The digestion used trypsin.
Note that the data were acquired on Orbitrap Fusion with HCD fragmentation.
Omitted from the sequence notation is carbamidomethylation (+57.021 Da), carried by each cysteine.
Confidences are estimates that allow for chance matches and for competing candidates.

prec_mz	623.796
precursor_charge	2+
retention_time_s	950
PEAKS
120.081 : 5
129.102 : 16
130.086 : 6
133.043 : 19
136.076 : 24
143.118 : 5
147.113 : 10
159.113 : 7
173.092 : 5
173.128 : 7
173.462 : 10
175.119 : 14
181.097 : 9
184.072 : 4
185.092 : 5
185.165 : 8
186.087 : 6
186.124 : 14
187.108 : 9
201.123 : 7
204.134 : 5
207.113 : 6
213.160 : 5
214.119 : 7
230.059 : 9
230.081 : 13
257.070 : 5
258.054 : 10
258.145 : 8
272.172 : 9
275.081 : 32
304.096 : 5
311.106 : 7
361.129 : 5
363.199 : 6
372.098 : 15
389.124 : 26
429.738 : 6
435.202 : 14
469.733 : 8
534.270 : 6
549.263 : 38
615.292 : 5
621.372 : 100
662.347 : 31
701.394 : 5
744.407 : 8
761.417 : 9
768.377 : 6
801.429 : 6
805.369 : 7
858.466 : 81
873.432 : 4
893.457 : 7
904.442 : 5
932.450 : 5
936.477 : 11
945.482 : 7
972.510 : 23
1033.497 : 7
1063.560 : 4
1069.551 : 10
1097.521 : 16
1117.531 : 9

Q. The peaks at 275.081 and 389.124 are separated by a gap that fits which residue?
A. Spacing 114.043 -> asparagine (N), residue mass 114.043.

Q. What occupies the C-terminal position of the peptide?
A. Arginine, i.e. R.

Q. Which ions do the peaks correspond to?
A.
a1	133.043
y1	175.119
int. VL-CO	185.165
int. VL	213.160
b2-H2O	257.070
b2-NH3	258.054
b2	275.081
a3	361.129
y3	363.199
b3-NH3	372.098
b3	389.124
y8++	429.738
y5	549.263
y6	662.347
y7	761.417
y8	858.466
y9	972.510

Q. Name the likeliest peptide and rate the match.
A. CNNPVLGETSR, almost certain, 99%

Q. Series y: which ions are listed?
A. y1, y3, y5, y6, y7, y8 and y9.

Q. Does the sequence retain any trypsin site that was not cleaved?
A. No.